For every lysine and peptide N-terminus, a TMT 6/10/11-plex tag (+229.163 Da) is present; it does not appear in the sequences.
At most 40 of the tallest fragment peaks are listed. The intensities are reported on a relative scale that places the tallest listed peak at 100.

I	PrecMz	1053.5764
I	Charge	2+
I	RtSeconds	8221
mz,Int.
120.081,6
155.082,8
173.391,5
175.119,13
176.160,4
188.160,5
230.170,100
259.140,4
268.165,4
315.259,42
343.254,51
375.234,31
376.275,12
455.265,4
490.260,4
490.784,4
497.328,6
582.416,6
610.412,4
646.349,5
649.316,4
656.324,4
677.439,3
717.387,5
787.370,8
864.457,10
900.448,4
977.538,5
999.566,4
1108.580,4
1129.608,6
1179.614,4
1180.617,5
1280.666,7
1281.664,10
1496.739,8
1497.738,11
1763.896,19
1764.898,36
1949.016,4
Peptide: LPGISETAMIFAGVDVTR
Est. probability: 0.99
PTMs: only the fixed ones
Error: -0.5 ppm
Bond coverage: 13 of 17
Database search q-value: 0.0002
Fragment annotation: 120.08 = Imm-F | 155.08 = internal-PG | 175.12 = y1 | 230.17 = whole tag | 259.14 = y2-17 | 268.17 = internal-PGI | 315.26 = a1 | 343.25 = b1 | 375.23 = y3 | 490.26 = y4 | 497.33 = b3 | 582.42 = a4 | 610.41 = b4 | 646.35 = y6 | 717.39 = y7 | 864.46 = y8 | 977.54 = y9 | 1108.58 = y10 | 1129.61 = b9 | 1179.61 = y11 | 1180.62 = y11 isotope | 1280.67 = y12 | 1281.66 = y12 isotope | 1496.74 = y14 | 1497.74 = y14 isotope | 1763.90 = y17 | 1764.90 = y17 isotope

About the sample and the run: The analysed material came from Drosophila melanogaster. The sample: run type: fraction series; strain: w1118; material: thorax (skeletal muscle), male; mixed conditions: age 1 week and 8 weeks; fraction: 12. The digest was prepared with trypsin. MS/MS on Orbitrap Fusion, fragmentation by HCD.